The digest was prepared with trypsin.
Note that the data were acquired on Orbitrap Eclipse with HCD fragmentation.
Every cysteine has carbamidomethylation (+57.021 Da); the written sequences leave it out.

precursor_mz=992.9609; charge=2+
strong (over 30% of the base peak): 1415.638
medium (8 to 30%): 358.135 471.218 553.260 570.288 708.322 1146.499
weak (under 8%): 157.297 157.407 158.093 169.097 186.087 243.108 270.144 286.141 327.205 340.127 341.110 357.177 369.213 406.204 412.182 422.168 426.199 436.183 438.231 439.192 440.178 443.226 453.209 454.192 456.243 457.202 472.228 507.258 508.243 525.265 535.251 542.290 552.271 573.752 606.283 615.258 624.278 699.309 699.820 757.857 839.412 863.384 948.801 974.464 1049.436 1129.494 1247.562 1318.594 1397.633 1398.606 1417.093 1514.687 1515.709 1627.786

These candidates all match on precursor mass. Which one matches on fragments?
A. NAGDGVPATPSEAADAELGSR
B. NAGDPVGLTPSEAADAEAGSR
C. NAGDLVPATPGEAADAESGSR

(C)
Matched ions (b and y): 5 for A, 4 for B and 18 for C.

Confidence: 0.99
Ion assignments: y4 = 406.204; y5 = 535.251; y6 = 606.283; y9 = 863.384; y11 = 1049.436; y12 = 1146.499; y12++ = 573.752; y13++ = 624.278; y14 = 1318.594; y15 = 1415.638; y15++ = 708.322; y16++ = 757.857; y17 = 1627.786; b2 = 186.087; b3 = 243.108; b4 = 358.135; b5 = 471.218; b6 = 570.288; y15-H2O = 1397.633; y15-NH3 = 1398.606; y15-H2O++ = 699.309; b4-H2O = 340.127; b4-NH3 = 341.110; b5-H2O = 453.209; b5-NH3 = 454.192; b6-H2O = 552.271; b6-NH3 = 553.260; a2 = 158.093; a5 = 443.226; a6 = 542.290; int(PA) = 169.097; int(PAT) = 270.144; int(GDL) = 286.141; int(AGDL) = 357.177; int(VPAT) = 369.213; int(PGEAA) = 426.199